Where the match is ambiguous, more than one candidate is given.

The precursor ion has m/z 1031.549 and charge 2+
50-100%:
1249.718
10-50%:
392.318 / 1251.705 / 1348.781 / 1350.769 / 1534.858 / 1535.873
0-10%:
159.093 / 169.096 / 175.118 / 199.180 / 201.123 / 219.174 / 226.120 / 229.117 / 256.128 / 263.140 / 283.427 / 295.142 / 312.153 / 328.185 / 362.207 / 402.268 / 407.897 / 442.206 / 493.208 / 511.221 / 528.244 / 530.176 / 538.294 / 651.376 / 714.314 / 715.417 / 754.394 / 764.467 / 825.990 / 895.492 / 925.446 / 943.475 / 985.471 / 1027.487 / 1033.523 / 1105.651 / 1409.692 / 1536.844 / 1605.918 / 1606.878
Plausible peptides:
1) GTNPSAWVGSVEILLSYLR [0.99]
Molecular formula: C94H148N24O28 | Intensity explained: 65% | Backbone bonds with an ion: 10 of 18 | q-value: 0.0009 | Protein match: Protein-glutamine gamma-glutamyltransferase K (TGM1, P22735) | Protein's organism: Homo sapiens
Fragment ions:
159.093  imm. W
175.118  y1
201.123  internal LS
229.117  internal VE
256.128  internal PSA
442.206  internal PSAW
511.221  b6-NH3
528.244  b6
538.294  y4
651.376  y5
714.314  b7
764.467  y6
895.492  y16++
1105.651  y9
1249.718  y11
1348.781  y12
1534.858  y13
1535.873  y13 isotope
1605.918  y14

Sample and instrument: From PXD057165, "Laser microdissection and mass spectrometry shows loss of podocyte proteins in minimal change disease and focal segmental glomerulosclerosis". Biological source: Homo sapiens. The enzyme used for digestion was trypsin. For these measurements the instrument was Q Exactive.